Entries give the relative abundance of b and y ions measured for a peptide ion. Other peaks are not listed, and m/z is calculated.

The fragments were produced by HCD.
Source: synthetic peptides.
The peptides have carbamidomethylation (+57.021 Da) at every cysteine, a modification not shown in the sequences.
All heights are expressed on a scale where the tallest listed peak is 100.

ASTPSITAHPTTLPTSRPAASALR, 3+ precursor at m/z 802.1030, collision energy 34
[159.08, 2] [b2]
[175.12, 11] [y1]
[563.82, 4] [y11 2+]
[620.36, 2] [y12 2+]
[670.89, 3] [y13 2+]
[685.40, 9] [y7]
[721.41, 6] [y14 2+]
[729.38, 1] [b8]
[769.94, 100] [y15 2+]
[838.47, 37] [y16 2+]
[866.44, 2] [b9]
[873.98, 21] [y17 2+]
[924.51, 35] [y18 2+]
[981.05, 6] [y19 2+]
[1024.57, 11] [y20 2+]
[1073.09, 21] [y21 2+]
[1123.62, 1] [y22 2+]
[1126.63, 2] [y11]
[1538.86, 1] [y15]

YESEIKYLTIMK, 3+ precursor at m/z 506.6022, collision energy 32
[147.11, 78] [y1]
[278.15, 85] [y2]
[293.11, 65] [b2]
[380.15, 9] [b3]
[384.72, 1] [y6 2+]
[391.24, 23] [y3]
[448.77, 15] [y7 2+]
[492.29, 46] [y4]
[505.31, 27] [y8 2+]
[509.19, 8] [b4]
[564.28, 1] [b9 2+]
[569.83, 5] [y9 2+]
[605.37, 38] [y5]
[613.35, 100] [y10 2+]
[677.87, 51] [y11 2+]
[686.35, 3] [b11 2+]
[768.43, 79] [y6]
[896.53, 42] [y7]
[913.43, 8] [b7]
[1009.61, 16] [y8]
[1127.56, 3] [b9]
[1138.65, 2] [y9]

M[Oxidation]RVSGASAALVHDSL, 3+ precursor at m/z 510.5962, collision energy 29
[110.07, 15] [Imm-H]
[132.10, 55] [y1]
[219.13, 6] [y2]
[274.14, 3] [b5 2+]
[304.14, 2] [b2]
[309.66, 10] [b6 2+]
[342.19, 11] [y6 2+]
[353.17, 25] [b7 2+]
[377.71, 13] [y7 2+]
[388.69, 24] [b8 2+]
[403.21, 5] [b3]
[413.23, 5] [y8 2+]
[424.21, 14] [b9 2+]
[471.22, 84] [y4]
[480.75, 2] [b10 2+]
[490.24, 7] [b4]
[547.27, 41] [b5]
[570.29, 85] [y5]
[598.81, 4] [b12 2+]
[618.30, 79] [b6]
[656.33, 12] [b13 2+]
[683.37, 82] [y6]
[699.84, 28] [b14 2+]
[705.33, 64] [b7]
[754.41, 100] [y7]
[776.37, 53] [b8]
[825.45, 24] [y8]
[847.41, 36] [b9]
[912.48, 11] [y9]
[960.49, 4] [b10]
[1059.56, 5] [b11]